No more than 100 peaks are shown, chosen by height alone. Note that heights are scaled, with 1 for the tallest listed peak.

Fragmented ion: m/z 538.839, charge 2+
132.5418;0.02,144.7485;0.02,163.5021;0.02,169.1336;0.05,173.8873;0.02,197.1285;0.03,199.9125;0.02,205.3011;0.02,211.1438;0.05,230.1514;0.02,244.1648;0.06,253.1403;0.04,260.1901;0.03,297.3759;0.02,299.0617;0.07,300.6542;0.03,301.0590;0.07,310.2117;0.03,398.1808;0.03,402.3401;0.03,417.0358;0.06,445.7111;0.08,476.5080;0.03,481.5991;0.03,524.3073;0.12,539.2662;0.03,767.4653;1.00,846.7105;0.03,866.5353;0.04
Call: VPLQLVPTLP - 60%
Precursor neutral mass: 1075.663 Da
Assigned peaks:
  169.1336 a2
  197.1285 b2
  211.1438 y2-H2O
  310.2117 b3
  767.4653 y7

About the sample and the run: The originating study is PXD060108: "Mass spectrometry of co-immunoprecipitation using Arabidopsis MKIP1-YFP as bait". organism=Arabidopsis thaliana. Recorded for this sample: strain: Col-0; extract: anti-YFP co-immunoprecipitate. The proteins were cleaved with trypsin. The measurements were made on Q Exactive. Processing: isotope clusters collapsed and converted to charge 1; other peaks left as measured.